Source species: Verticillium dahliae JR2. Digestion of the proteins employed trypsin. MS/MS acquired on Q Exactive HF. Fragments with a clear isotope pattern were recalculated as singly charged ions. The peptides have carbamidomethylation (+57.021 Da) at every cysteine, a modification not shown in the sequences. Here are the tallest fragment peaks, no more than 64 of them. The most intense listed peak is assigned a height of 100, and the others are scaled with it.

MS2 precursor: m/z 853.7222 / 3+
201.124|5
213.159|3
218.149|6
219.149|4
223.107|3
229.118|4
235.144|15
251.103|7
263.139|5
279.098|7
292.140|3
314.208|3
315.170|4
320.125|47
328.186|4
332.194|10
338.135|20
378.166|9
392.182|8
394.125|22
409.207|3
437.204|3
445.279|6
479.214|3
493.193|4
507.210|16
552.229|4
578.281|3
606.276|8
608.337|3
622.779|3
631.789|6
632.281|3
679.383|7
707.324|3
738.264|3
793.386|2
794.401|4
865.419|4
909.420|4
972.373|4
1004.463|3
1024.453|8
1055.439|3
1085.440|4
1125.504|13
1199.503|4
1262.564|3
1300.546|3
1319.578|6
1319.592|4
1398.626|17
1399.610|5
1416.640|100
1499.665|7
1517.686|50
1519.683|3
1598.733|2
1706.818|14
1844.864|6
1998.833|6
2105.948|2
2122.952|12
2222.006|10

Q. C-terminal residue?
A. The residue is lysine (K).

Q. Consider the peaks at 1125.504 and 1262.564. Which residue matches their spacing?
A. The spacing comes out at 137.060. That corresponds to histidine (H), residue mass 137.059.

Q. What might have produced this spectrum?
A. SSYVDYDLVTPGHTDDDAYLNAK
Probability: 99%
Not ruled out: none found

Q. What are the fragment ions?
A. y2-NH3 at 201.12; int LV at 213.16; y2 at 218.15; int SY-CO at 223.11; int DL at 229.12; int YV-CO at 235.14; int SY at 251.10; int YV at 263.14; int DY at 279.10; int PGH at 292.14; int LVT at 314.21; y3-NH3 at 315.17; b3-H2O at 320.13; int DLV at 328.19; y3 at 332.19; b3 at 338.14; int YVD at 378.17; int YDL at 392.18; int DYD at 394.13; a4 at 409.21; b4 at 437.20; y4 at 445.28; int VDYD at 493.19; int DYDL at 507.21; b5 at 552.23; y5 at 608.34; y11-H2O^2 at 622.78; y11^2 at 631.79; y6 at 679.38; y7 at 794.40; y16^2 at 865.42; y8 at 909.42; y18^2 at 1004.46; y9 at 1024.45; y10 at 1125.50; y11 at 1262.56; y12 at 1319.59; y13-H2O at 1398.63; y13-NH3 at 1399.61; y13 at 1416.64; y14-H2O at 1499.67; y14 at 1517.69; y15-H2O at 1598.73; y17 at 1844.86; y19-NH3 at 2105.95; y19 at 2122.95; y20 at 2222.01